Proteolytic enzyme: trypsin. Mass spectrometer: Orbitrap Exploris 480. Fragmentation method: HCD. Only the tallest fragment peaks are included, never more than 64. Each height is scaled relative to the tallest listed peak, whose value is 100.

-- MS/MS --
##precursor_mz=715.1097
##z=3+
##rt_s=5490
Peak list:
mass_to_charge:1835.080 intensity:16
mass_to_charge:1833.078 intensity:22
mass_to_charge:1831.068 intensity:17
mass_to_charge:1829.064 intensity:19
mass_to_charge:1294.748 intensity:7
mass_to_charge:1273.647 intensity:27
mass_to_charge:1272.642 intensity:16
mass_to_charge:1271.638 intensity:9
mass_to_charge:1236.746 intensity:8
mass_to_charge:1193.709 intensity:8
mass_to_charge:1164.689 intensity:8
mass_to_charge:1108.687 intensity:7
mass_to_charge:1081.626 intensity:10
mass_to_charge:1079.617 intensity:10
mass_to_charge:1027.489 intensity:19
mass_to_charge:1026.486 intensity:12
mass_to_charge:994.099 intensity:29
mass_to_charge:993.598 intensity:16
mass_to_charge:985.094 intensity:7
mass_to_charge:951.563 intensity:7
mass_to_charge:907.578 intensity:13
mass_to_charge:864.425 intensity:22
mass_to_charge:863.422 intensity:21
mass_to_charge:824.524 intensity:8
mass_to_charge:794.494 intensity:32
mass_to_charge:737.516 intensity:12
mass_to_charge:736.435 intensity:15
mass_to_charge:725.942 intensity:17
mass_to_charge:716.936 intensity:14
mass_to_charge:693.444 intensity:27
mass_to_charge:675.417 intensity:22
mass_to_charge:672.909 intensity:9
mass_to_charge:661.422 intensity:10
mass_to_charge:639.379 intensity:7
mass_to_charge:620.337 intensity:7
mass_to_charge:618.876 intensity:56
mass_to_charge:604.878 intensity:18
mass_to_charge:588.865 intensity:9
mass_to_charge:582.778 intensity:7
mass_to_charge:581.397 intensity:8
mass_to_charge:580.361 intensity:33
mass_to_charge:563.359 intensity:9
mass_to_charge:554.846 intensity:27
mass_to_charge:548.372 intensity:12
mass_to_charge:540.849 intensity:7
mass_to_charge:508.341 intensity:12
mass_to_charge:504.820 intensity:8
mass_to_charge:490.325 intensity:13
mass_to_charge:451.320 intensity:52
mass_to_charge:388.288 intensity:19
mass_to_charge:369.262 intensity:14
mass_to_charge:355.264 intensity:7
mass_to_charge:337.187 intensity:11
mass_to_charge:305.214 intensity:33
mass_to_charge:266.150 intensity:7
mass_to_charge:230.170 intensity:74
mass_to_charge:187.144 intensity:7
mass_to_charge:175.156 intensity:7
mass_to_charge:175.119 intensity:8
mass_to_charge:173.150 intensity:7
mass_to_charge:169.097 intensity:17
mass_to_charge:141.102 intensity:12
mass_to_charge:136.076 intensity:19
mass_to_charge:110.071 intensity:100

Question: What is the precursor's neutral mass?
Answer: Evaluating 3 × (m/z − 1.00728) gives 2142.307 Da.

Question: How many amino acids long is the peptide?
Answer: 10 residues in total.

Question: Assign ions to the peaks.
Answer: y1+ +K[+304.2071] (451.320), y2+ +E (580.361), y3+ +L (693.444), y4+ +T (794.494), y5+ +L (907.578), y7+ +EQ (1164.689), b1+ +[+304.2071]-K[+304.2071] (737.516), b1++ (369.262), b3++ +IE (490.325), b4+ +E (1108.687), b4++ (554.846), b5+ +Q (1236.746), b5++ (618.876), b6++ +L (675.417), b7++ +T (725.942), b7-H2O++ (716.936), intact tag (305.214)

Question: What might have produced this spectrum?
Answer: [+304.2071]-K[+304.2071]IEEQLTLEK[+304.2071] - 0.99
Probable second peptide in the scan: [+304.2071]-WEQDYHLQPMGK[+304.2071], 3+, precursor 714.04. Ions: y2+ (508.341), b2+ (620.337), y3+ (639.379), y4+ (736.435), b4+ (863.422), b5+ (1026.486)